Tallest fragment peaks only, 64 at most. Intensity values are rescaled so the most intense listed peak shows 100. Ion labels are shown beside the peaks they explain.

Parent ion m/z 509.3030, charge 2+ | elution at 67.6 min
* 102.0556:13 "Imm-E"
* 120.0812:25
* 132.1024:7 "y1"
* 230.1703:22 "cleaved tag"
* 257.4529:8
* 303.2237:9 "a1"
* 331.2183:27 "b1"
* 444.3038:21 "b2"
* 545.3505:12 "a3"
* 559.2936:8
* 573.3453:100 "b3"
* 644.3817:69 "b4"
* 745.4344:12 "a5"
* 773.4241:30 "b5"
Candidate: [TMT6plex]-TLEAELL (prob. 99%)
Modified residues: a TMT 6/10/11-plex tag on the N-terminus
Molecular formula: C43[13C]4H81N8[15N]O15
Calculated monoisotopic mass: 1016.5957 Da
Share of listed intensity explained: 89%
Peptide ends: one end was not made by the enzyme

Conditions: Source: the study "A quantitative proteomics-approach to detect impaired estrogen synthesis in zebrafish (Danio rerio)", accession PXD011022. The sample analysed here came from Danio rerio. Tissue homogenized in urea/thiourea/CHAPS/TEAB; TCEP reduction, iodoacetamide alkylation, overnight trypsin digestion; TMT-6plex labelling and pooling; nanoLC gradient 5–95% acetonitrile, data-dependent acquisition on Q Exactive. The protease used was trypsin. The peptides were measured on Q Exactive.